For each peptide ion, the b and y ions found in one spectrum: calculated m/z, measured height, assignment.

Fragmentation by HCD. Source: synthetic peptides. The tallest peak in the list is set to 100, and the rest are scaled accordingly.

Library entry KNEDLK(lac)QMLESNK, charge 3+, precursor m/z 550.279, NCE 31
147.113,4% <y1> | 261.156,2% <y2> | 295.661,1% <y5^2+> | 348.188,100% <y3> | 372.188,1% <b3> | 400.711,1% <b6^2+> |
464.740,1% <b7^2+> | 477.230,2% <y4> | 487.215,1% <b4> | 525.268,1% <y8^2+> | 530.261,1% <b8^2+> | 590.314,3% <y5> |
600.299,1% <b5> | 703.845,1% <y11^2+> | 721.355,3% <y6> | 800.415,1% <b6> | 849.413,1% <y7> | 928.473,1% <b7> |
1049.530,1% <y8> | 1059.514,1% <b8>

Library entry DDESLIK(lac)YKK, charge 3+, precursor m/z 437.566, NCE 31
147.113,50% <y1> | 219.639,4% <y3^2+> | 231.061,79% <b2> | 275.208,23% <y2> | 319.697,27% <y4^2+> | 360.104,8% <b3> |
376.239,72% <y5^2+> | 432.781,41% <y6^2+> | 438.271,100% <y3> | 447.136,4% <b4> | 476.297,91% <y7^2+> | 518.745,1% <b8^2+> |
540.819,41% <y8^2+> | 598.332,20% <y9^2+> | 638.387,86% <y4> | 751.471,72% <y5> | 864.555,17% <y6> | 951.587,10% <y7>

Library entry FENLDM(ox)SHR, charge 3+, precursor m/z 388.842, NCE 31
156.593,2% <y2^2+> | 175.119,100% <y1> | 273.626,6% <y4^2+> | 277.118,42% <b2> | 312.178,39% <y2> | 331.140,14% <y5^2+> |
387.682,19% <y6^2+> | 391.161,6% <b3> | 399.210,31% <y3> | 444.703,19% <y7^2+> | 504.245,4% <b4> | 509.225,14% <y8^2+> |
546.245,17% <y4> | 619.272,2% <b5> | 661.272,56% <y5> | 774.356,12% <y6>

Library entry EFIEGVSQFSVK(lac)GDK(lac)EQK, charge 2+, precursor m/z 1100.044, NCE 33
147.113,39% <y1> | 275.171,20% <y2> | 277.118,59% <b2> | 390.202,50% <b3> | 604.330,41% <y4> | 776.378,100% <y6> |
976.495,70% <y7> | 1162.595,60% <y9> | 1309.663,28% <y10> | 1524.754,37% <y12>

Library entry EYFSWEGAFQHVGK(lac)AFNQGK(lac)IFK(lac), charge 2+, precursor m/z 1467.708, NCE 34
110.071,3% <immonium H> | 219.134,61% <y1> | 293.113,14% <b2> | 366.202,100% <y2> | 440.182,5% <b3> | 479.286,15% <y3> |
527.214,2% <b4> | 679.403,4% <y4> | 970.394,3% <b8> | 1125.594,2% <y8> | 1358.645,2% <b22^2+> | 1382.580,9% <b11> |
1481.648,8% <b12> | 1538.670,3% <b13> | 1738.786,3% <b14>

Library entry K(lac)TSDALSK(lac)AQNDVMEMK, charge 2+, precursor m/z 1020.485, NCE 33
147.113,100% <y1> | 278.153,31% <y2> | 302.171,39% <b2> | 407.196,19% <y3> | 538.236,51% <y4> | 637.305,21% <y5> |
775.383,17% <b7> | 1065.470,53% <y9> | 1352.618,40% <y11>

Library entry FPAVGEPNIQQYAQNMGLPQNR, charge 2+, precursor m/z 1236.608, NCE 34
175.119,15% <y1> | 245.128,22% <b2> | 289.162,6% <y2> | 316.166,34% <b3> | 415.234,10% <b4> | 472.255,4% <b5> |
514.273,100% <y4> | 601.298,18% <b6> | 627.357,11% <y5> | 684.379,25% <y6> | 812.394,5% <b8> | 815.419,16% <y7> |
925.478,4% <b9> | 929.462,23% <y8> | 936.463,6% <y16^2+> | 1057.521,23% <y9> | 1128.558,28% <y10> | 1163.074,5% <y21^2+> |
1291.621,31% <y11> | 1419.680,26% <y12> | 1547.738,33% <y13> | 1660.822,10% <y14> | 1871.918,54% <y16>